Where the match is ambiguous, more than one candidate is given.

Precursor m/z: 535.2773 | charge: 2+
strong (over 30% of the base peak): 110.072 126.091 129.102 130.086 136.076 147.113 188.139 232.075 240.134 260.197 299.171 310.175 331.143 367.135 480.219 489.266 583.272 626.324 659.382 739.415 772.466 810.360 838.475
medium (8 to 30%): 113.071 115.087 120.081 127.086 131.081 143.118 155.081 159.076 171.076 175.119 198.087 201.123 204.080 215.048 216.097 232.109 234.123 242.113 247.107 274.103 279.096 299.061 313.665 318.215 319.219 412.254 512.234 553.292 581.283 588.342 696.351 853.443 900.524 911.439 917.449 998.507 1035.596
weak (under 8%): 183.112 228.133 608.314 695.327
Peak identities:
147.11,y_1 +K
260.20,y_2 +L
489.27,y_5 +GGD
626.32,y_6 +H
313.67,y_6++
739.42,y_7 +I
838.48,y_8 +V
998.51,y_9 +C[Carbamidomethyl]
232.08,b_2 +AC[Carbamidomethyl]
331.14,b_3 +V
581.28,b_5 +IH
695.33,b_7 +GG
810.36,b_8 +D
129.10,y_1-H2O
130.09,y_1-NH3
608.31,y_6-H2O
204.08,a_2
553.29,a_5
367.14,internal-HGGD
110.07,immonium H
Proposed sequence: AC[Carbamidomethyl]VIHGGDLK
Certainty: 0.99
Elemental formula: C45H76N14O14S
Precursor error: +1.3 ppm
Matched intensity: 48%
Cleavages seen: 8 of 9
Protein: Sodium/potassium-transporting ATPase subunit alpha (atp1a1a.1, Q9DGL6)
Position in protein: 667-676

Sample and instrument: The sample analysed here came from Danio rerio. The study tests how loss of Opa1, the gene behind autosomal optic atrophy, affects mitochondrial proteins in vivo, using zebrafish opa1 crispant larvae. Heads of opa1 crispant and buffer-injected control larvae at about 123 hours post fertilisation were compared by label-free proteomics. The sample: material: larval heads. Protease used: trypsin. Analysis was carried out on Q Exactive. Processing: isotope clusters collapsed and converted to charge 1; other peaks left as measured.